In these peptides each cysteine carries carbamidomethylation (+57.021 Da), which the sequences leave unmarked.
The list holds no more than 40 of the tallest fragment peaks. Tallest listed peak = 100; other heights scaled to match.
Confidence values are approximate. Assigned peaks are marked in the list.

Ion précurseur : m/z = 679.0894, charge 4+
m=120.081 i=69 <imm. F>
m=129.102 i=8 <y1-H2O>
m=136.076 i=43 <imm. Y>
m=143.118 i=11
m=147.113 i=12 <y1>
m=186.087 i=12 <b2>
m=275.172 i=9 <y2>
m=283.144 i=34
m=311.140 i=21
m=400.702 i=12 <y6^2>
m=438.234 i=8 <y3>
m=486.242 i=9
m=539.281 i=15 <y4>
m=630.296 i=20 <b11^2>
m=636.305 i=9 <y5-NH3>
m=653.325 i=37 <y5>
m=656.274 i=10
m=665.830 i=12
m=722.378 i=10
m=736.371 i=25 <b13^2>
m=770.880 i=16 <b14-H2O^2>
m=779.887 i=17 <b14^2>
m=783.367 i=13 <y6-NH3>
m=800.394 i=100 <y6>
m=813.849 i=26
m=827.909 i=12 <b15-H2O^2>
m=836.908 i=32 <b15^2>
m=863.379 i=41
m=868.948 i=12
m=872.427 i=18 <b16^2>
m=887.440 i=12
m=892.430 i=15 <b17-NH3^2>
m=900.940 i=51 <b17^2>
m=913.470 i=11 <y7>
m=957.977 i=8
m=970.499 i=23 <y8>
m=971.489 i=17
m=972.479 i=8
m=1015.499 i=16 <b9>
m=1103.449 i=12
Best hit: GQEEIHIHAPM(+15.99)VISNAGIFNTYQK
Certainty: 0.99
Cleavages seen: 14 of 23
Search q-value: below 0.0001
Order not shown by the fragments: G1-Q2, E3-A9, P10-M11, V12-I13

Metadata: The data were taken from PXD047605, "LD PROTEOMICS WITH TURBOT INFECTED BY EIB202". Species of origin: Scophthalmus maximus. Protein cleavage by trypsin. Fragmentation: HCD; instrument: Q Exactive HF.